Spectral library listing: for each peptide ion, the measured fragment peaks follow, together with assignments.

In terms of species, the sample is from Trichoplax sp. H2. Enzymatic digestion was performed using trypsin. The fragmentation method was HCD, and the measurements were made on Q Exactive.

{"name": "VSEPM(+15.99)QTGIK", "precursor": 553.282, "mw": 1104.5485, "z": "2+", "productMz": [79.35,84.04,86.10,96.76,101.07,101.27,102.06,114.09,130.09,147.11,159.11,169.10,187.11,191.53,199.07,217.08,298.14,317.22,360.07,363.71,373.16,395.71,415.09,418.26,644.30,726.41,782.38,790.41,860.14,1006.50], "intensity": [67,87,999,313,71,64,495,61,82,314,335,453,321,74,71,77,142,104,76,158,74,839,78,75,73,500,84,486,75,78], "ann": ["","E-H2O immonium","L/I immonium","","Q immonium","","E immonium","","y1-NH3","y1","a2","b2-H2O","b2","","internal SE-H2O","internal SE","b3-H2O","y3","","y7-CH4SO^2","internal PM(+15.99)Q","y7^2","","y4","internal PM(+15.99)QTGI","y7-CH4SO","","y7","","y9"]}
Assignment confidence: 99%

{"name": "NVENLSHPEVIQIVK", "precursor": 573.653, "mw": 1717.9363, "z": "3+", "productMz": [120.08,124.08,127.09,129.10,130.09,136.08,141.10,147.11,169.10,175.12,179.09,183.11,185.16,186.12,187.11,197.09,200.14,201.12,207.09,214.12,225.10,226.08,227.10,228.13,229.12,242.15,244.09,246.18,249.16,311.17,326.17,343.16,357.18,359.26,439.25,463.29,487.32,531.82,535.26,553.27,563.25,567.31,575.34,581.27,600.41,631.87,680.40,688.90,699.48,744.41,746.38,753.42,799.44,807.95,888.42,906.43,925.57,1019.52,1062.64,1129.57,1147.56,1148.58,1150.67,1260.66], "intensity": [124,29,137,127,109,107,186,201,202,27,21,14,25,999,44,34,40,69,14,168,97,40,24,37,37,52,64,116,30,13,31,36,33,44,27,79,35,53,29,39,50,37,52,40,37,28,73,76,31,98,43,187,27,82,33,14,331,27,30,25,43,29,14,27], "ann": ["","","","y1-H2O","y1-NH3","","","y1","","","","internal LS-H2O","","a2","","b2-NH3","internal NL-CO","internal LS","internal SH-H2O","b2","internal SH","internal EN-H2O","internal PE","internal NL","internal VE","internal IQ","internal EN","y2","","","internal PEV","b3","internal ENL","y3","internal PEVI","y8^2","y4","y9^2","","","","internal PEVIQ","y10^2","","y5","y11^2","internal PEVIQI","y12^2","y6","y13-H2O^2","","y13^2","","","","","y8","","y9","","","","",""]}
Assignment confidence: 99%

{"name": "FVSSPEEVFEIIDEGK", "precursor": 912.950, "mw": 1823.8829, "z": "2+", "productMz": [129.10,147.11,204.13,219.15,227.10,247.14,251.29,313.37,315.16,316.16,333.18,334.18,356.14,387.87,394.34,448.20,644.07,702.85,950.48,1404.70,1578.76,1579.74], "intensity": [230,74,84,999,135,500,53,60,71,87,67,103,97,62,59,108,69,128,127,299,123,81], "ann": ["y1-H2O","y1","y2","a2","internal PE","b2","","","y3-H2O","b3-H2O","y3","b3","internal PEE","","","y4","","y12^2","y8","y12","y14",""]}
Assignment confidence: 99%